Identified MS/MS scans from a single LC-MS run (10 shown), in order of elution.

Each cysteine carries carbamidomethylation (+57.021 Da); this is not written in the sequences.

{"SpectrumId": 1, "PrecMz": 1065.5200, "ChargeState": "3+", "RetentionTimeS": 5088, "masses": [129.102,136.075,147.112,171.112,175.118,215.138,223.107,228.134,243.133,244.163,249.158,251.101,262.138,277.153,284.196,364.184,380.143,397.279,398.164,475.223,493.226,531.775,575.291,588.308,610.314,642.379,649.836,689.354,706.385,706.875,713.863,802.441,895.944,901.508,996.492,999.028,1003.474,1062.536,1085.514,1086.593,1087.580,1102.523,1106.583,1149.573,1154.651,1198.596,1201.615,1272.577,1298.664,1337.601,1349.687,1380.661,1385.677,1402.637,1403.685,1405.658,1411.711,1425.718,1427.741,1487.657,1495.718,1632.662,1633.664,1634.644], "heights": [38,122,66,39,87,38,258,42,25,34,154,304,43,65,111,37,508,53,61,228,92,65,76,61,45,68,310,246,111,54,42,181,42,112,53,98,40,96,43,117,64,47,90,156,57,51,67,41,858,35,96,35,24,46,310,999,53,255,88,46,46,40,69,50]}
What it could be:
1. (pyro)-QEMATAASSSSLEKSYELPDGQVITIGNER (probable)
Modified residues: cyclisation to pyroglutamate on the N-terminus; Bonds covered: 11 of 29
Annotation: immonium Y at 136.08 | y(1) at 175.12 | int. SYE at 380.14 | int. PDGQ at 398.16 | y(4) at 475.22 | int. SYEL at 493.23 | y(5) at 588.31 | int. PDGQVI at 610.31 | y(12)^2 at 649.84 | y(6) at 689.35 | y(13)^2 at 706.39 | y(7) at 802.44 | y(16)^2 at 895.94 | y(8) at 901.51 | y(10) at 1086.59 | y(11) at 1201.62 | y(12) at 1298.66 | y(27)-NH3^2 at 1403.69

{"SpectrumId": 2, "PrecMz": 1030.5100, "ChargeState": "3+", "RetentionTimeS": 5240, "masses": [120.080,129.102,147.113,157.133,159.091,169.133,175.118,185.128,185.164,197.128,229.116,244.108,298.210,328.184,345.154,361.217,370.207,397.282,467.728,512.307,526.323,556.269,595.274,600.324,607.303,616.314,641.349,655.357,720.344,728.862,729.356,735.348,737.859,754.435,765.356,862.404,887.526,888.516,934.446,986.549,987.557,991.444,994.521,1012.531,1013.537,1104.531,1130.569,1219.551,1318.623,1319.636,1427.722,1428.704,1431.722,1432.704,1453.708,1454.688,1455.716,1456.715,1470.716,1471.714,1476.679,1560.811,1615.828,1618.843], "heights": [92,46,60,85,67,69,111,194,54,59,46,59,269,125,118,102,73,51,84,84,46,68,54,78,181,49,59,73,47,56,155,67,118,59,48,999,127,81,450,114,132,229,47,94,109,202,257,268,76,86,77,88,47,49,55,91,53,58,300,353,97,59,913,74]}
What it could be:
1. (ac)-YNEASSHKYVPRAILVDLEPGTMDSVR (probable)
Modified residues: acetylation on the N-terminus; Bonds covered: 10 of 26
Annotation: y(1) at 175.12 | int. AIL at 298.21 | int. LVD at 328.18 | y(3) at 361.22 | int. AILV at 397.28 | b(12)-H2O^2 at 728.86 | b(12)-NH3^2 at 729.36 | b(12)^2 at 737.86 | y(7) at 765.36 | y(8) at 862.40 | y(9) at 991.44 | y(10) at 1104.53 | y(11) at 1219.55 | b(11) at 1318.62 | b(11)+i at 1319.64 | y(13) at 1431.72 | b(12)-H2O at 1456.72 | y(15) at 1615.83

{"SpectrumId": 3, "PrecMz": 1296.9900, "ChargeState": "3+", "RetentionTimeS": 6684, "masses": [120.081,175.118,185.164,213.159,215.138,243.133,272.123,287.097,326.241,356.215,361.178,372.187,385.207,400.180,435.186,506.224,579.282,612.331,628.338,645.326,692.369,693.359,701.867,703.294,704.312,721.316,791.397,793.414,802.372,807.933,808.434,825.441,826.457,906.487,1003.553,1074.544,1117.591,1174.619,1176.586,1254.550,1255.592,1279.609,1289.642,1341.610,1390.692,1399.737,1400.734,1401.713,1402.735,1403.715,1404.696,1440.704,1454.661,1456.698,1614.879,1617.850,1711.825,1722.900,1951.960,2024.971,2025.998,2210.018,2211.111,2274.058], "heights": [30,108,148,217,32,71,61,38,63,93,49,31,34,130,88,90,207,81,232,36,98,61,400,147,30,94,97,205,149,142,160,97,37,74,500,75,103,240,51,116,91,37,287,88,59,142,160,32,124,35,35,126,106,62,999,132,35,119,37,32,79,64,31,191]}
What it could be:
1. (carb)-FQYDSTHGKFHGTVKAENGKLVINGNPITIFQER (probable)
Modified residues: carbamylation on the N-terminus; Bonds covered: 9 of 33
Annotation: immonium F at 120.08 | y(1) at 175.12 | int. LVI at 326.24 | y(4) at 579.28 | y(5) at 692.37 | y(6) at 793.41 | y(7) at 906.49 | y(8) at 1003.55 | y(9) at 1117.59 | y(10) at 1174.62 | b(10) at 1254.55

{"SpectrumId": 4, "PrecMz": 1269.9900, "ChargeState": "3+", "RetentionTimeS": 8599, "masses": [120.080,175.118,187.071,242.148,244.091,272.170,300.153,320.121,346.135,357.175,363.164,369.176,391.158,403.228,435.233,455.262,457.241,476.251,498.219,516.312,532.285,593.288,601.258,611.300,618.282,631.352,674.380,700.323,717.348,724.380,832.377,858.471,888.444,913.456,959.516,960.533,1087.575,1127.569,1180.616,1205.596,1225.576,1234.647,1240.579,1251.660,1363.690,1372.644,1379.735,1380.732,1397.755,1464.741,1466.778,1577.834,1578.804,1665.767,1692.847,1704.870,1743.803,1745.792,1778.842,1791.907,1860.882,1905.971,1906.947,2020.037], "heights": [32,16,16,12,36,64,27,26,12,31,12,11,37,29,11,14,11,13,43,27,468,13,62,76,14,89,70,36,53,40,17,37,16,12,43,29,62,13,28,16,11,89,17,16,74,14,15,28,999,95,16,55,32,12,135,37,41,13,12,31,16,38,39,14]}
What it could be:
1. (carb)-ISQIVSSITASLRFDGALNVDLTEFQTNLVPYPR (probable)
Modified residues: carbamylation on the N-terminus; Bonds covered: 15 of 33
Annotation: immonium F at 120.08 | y(1) at 175.12 | int. GAL at 242.15 | int. DGA at 244.09 | y(2) at 272.17 | int. FDG at 320.12 | int. DGAL at 357.18 | int. FDGA at 391.16 | y(3) at 435.23 | int. QTNL at 457.24 | y(4) at 532.29 | y(5) at 631.35 | y(7) at 858.47 | y(8) at 959.52 | y(9) at 1087.58 | y(10) at 1234.65 | y(11) at 1363.69 | y(12) at 1464.74 | y(13) at 1577.83 | y(14) at 1692.85 | y(15) at 1791.91 | y(16) at 1905.97

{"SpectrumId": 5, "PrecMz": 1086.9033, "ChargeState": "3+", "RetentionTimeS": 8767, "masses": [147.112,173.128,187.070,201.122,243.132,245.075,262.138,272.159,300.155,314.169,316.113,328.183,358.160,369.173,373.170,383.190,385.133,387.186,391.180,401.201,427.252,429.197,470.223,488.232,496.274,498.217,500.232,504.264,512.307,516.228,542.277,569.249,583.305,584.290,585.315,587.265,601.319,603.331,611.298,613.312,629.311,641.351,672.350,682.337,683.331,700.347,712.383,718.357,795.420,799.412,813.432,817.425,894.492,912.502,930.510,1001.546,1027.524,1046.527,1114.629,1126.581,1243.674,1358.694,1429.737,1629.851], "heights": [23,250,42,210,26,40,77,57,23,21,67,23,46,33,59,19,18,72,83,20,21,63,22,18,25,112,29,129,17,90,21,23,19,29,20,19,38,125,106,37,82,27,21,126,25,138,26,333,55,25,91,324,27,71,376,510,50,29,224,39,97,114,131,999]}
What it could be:
1. (ac)-GVGAVGMACAISILMKDLADELALVDVIEDK (probable)
Modified residues: acetylation on the N-terminus; Bonds covered: 13 of 30
Annotation: y(1) at 147.11 | int. IS-CO at 173.13 | int. AD at 187.07 | int. IS at 201.12 | int. EL at 243.13 | int. DE at 245.08 | y(2) at 262.14 | int. AIS at 272.16 | int. DLA at 300.16 | int. ELA at 314.17 | int. ADE at 316.11 | int. LVD at 328.18 | int. DEL at 358.16 | y(3)-H2O at 373.17 | y(3) at 391.18 | int. ELAL at 427.25 | int. LADE at 429.20 | y(4) at 504.26 | y(5)-H2O at 585.32 | y(5) at 603.33 | y(6)-H2O at 700.35 | y(6) at 718.36 | y(7)-H2O at 799.41 | y(7) at 817.43 | y(8)-H2O at 912.50 | y(8) at 930.51 | y(9) at 1001.55 | y(10) at 1114.63 | y(11) at 1243.67 | y(12) at 1358.69 | y(13) at 1429.74

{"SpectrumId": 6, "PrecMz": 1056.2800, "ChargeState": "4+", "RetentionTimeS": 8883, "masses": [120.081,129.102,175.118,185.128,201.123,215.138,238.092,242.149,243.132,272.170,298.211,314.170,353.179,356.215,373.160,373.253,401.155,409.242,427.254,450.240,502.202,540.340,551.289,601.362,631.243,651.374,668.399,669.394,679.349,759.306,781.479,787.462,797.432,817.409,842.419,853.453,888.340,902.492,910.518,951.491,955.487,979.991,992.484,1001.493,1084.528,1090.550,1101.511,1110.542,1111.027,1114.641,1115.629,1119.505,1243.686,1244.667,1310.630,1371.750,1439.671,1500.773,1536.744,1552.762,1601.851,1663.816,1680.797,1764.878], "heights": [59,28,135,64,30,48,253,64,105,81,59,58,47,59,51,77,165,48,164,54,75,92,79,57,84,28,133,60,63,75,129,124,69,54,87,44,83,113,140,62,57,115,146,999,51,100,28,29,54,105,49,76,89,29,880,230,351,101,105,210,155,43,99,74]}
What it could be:
1. (carb)-LFRPDNFIFGQSGAGNNWAKGHYTEGAELVDSVLDVVR (probable)
Modified residues: carbamylation on the N-terminus; Bonds covered: 13 of 37
Annotation: immonium F at 120.08 | a(1) at 129.10 | y(1) at 175.12 | int. AEL at 314.17 | y(3) at 373.25 | int. VLDV at 427.25 | y(5) at 601.36 | y(7) at 787.46 | y(8) at 902.49 | y(17)^2 at 951.49 | y(18)^2 at 979.99 | y(10) at 1114.64 | y(11) at 1243.69 | y(13) at 1371.75 | y(14) at 1500.77 | y(15) at 1601.85 | b(16) at 1764.88

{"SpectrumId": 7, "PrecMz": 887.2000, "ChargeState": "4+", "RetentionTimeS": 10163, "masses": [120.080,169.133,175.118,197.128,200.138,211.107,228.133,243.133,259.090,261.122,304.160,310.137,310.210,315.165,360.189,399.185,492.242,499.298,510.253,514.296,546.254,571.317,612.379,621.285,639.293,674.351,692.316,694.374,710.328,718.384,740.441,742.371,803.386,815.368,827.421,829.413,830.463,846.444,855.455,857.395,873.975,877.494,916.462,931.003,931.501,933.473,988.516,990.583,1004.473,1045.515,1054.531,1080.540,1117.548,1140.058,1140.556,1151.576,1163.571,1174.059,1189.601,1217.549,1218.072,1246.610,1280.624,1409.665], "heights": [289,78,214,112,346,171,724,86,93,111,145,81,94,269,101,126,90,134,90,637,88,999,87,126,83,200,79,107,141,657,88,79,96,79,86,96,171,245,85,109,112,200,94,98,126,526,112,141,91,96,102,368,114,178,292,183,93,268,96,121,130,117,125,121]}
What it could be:
1. THAAALSVRNLSPYVSNELLEEAFSQFGPIER (probable)
Modified residues: none; Bonds covered: 11 of 31
Annotation: immonium F at 120.08 | y(1) at 175.12 | int. NL-CO at 200.14 | int. NL at 228.13 | int. EL at 243.13 | int. EE at 259.09 | int. PY at 261.12 | y(2) at 304.16 | int. NLS at 315.17 | int. PYV at 360.19 | y(4) at 514.30 | y(5) at 571.32 | y(6) at 718.38 | y(7)-NH3 at 829.41 | y(7) at 846.44 | y(8) at 933.47 | y(9) at 1080.54 | y(10) at 1151.58 | b(22)-NH3^2 at 1189.60 | y(11) at 1280.62 | y(12) at 1409.67

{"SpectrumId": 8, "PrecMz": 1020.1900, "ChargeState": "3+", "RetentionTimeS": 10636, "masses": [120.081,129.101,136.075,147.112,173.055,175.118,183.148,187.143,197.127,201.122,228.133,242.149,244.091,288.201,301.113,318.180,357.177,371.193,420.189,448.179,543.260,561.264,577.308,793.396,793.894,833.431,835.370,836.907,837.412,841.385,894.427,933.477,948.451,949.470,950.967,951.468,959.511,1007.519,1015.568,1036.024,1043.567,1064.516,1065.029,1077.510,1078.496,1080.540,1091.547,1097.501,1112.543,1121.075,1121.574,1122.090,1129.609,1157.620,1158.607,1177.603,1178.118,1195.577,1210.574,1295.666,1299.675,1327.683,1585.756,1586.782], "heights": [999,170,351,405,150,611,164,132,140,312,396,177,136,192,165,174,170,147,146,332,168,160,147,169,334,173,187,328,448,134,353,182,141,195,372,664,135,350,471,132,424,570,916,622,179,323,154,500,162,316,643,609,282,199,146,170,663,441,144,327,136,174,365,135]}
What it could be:
1. (ac)-SKDGAGFLINLIDSPGHVDFSSEVTAALR (probable)
Modified residues: acetylation on the N-terminus; Bonds covered: 12 of 28
Annotation: immonium F at 120.08 | y(1) at 175.12 | int. DGA at 244.09 | y(2) at 288.20 | int. DGAG at 301.11 | int. GFL at 318.18 | y(15)^2 at 793.40 | y(16)^2 at 836.91 | y(16)^2+i at 837.41 | y(17)^2 at 894.43 | y(9) at 933.48 | y(18)^2 at 950.97 | y(18)^2+i at 951.47 | y(19)^2 at 1007.52 | y(20)^2 at 1064.52 | y(21)-NH3^2 at 1112.54 | y(21)^2 at 1121.08 | y(21)^2+i at 1121.57 | b(11) at 1158.61 | y(22)^2 at 1177.60 | y(11) at 1195.58

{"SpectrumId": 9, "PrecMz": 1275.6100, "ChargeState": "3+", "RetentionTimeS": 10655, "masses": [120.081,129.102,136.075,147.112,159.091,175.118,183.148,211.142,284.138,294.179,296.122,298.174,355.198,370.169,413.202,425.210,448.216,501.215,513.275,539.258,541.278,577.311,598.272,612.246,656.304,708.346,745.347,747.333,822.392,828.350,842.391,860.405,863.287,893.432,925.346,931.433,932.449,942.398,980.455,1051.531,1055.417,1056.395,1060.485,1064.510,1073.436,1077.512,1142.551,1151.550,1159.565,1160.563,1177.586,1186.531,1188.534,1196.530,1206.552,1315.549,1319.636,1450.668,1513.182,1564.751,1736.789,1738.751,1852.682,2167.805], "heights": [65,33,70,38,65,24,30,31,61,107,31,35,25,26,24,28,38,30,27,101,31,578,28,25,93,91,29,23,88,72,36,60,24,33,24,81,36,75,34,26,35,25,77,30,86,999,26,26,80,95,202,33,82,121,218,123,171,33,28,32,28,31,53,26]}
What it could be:
1. KKIGYNPDTVAFVPISGWN(deam)GDNMLEPSANMPWFK (probable)
2. KKIGYNPDTVAFVPISGWNGDN(deam)MLEPSANMPWFK (outside chance)
Modified residues: deamidation on N19; Bonds covered: 14 of 33
Annotation for the first candidate: immonium F at 120.08 | b(2)^2 at 129.10 | immonium Y at 136.08 | y(1) at 147.11 | immonium W at 159.09 | int. PI-CO at 183.15 | int. PI at 211.14 | int. PW at 284.14 | y(2) at 294.18 | int. PIS at 298.17 | int. PISG at 355.20 | int. PSAN at 370.17 | int. PDTV at 413.20 | int. IGYN at 448.22 | y(9)^2 at 539.26 | y(4) at 577.31 | int. PISGWN(deam) at 656.30 | y(5) at 708.35 | y(6) at 822.39 | y(7) at 893.43 | y(8) at 980.46 | y(9)-NH3 at 1060.49 | y(9) at 1077.51 | y(10)-H2O at 1188.53 | y(21)^2 at 1196.53 | y(10) at 1206.55 | y(11) at 1319.64 | y(12) at 1450.67 | y(15) at 1736.79

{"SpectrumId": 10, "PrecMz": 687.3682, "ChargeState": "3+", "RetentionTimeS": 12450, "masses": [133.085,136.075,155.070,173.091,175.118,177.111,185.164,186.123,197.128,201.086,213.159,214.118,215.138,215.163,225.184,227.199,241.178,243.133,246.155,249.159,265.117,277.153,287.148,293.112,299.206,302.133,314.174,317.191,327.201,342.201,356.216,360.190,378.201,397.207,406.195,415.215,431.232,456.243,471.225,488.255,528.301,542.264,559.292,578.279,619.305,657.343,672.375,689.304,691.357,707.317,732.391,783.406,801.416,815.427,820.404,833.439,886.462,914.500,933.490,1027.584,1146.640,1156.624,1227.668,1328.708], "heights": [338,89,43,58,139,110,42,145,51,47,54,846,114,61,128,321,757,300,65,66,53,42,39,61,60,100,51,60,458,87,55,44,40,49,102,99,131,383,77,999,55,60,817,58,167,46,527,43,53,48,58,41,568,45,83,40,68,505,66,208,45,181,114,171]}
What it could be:
1. (carb)-AVLEYLTAEILELAGNAAR (secure)
Modified residues: carbamylation on the N-terminus; Bonds covered: 17 of 18
Annotation: immonium Y at 136.08 | int. TA at 173.09 | y(1) at 175.12 | int. VL-CO at 185.16 | a(2) at 186.12 | int. LT-H2O at 197.13 | int. AE at 201.09 | int. VL at 213.16 | b(2) at 214.12 | int. LT at 215.14 | int. LE at 243.13 | y(2) at 246.16 | int. YL-CO at 249.16 | int. EY-CO at 265.12 | int. YL at 277.15 | int. EY at 293.11 | a(3) at 299.21 | int. TAE at 302.13 | y(3) at 317.19 | b(3) at 327.20 | int. VLE at 342.20 | int. EIL at 356.22 | int. YLT-H2O at 360.19 | int. YLT at 378.20 | int. LEY at 406.20 | int. LTAE at 415.22 | y(4) at 431.23 | b(4) at 456.24 | y(5)-NH3 at 471.23 | y(5) at 488.26 | y(6)-NH3 at 542.26 | y(6) at 559.29 | b(5) at 619.31 | y(7) at 672.38 | b(6) at 732.39 | y(8)-H2O at 783.41 | y(8) at 801.42 | b(7)-H2O at 815.43 | b(7) at 833.44 | b(8)-H2O at 886.46 | y(9) at 914.50 | y(10) at 1027.58 | y(11) at 1156.62 | y(12) at 1227.67 | y(13) at 1328.71

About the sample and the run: Species: Homo sapiens. Conditions of this sample: run type: fraction series; strain: HEK293; material: cells; dose: 1 mg peptide; fraction: 01. Peptides were fragmented with HCD.